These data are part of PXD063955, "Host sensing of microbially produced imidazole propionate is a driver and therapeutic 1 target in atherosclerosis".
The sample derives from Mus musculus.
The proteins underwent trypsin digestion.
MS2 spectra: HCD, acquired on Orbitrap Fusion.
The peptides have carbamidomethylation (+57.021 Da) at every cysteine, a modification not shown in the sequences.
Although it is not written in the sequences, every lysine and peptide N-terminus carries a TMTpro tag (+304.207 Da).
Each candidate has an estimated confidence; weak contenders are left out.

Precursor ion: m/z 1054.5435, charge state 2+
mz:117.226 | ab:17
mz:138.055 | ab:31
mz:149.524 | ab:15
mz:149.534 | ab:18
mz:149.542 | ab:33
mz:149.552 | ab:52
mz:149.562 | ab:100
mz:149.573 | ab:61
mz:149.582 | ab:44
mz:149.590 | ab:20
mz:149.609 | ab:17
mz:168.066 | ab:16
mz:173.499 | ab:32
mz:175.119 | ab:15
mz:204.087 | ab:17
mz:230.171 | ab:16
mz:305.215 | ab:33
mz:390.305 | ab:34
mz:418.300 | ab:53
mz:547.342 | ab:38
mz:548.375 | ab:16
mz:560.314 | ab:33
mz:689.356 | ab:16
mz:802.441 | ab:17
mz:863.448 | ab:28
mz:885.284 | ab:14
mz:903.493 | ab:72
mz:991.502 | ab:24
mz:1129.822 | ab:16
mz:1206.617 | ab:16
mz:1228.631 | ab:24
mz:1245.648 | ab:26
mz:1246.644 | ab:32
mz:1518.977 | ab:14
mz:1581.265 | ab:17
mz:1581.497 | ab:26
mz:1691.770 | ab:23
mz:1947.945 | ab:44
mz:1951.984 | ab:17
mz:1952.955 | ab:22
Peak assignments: 175.119 = y1, 560.314 = y6, 689.356 = y7, 802.441 = y8, 903.493 = y9, 1245.648 = y12, 418.300 = b1, 547.342 = b2, 863.448 = b6, 991.502 = b7, 1228.631 = y12-NH3, 390.305 = a1, 305.215 = intact tag, 1246.644 = y12 isotope
Best hit: IEGSGDQVDTLELSGGAR
ID confidence: high
Other candidates: none close
Modifications: only the fixed ones
Formula: C81[13C]7H147N23[15N]2O34
Calculated monoisotopic mass: 2107.0718 Da
Share of listed intensity explained: 39%
Bond coverage: 9 of 17
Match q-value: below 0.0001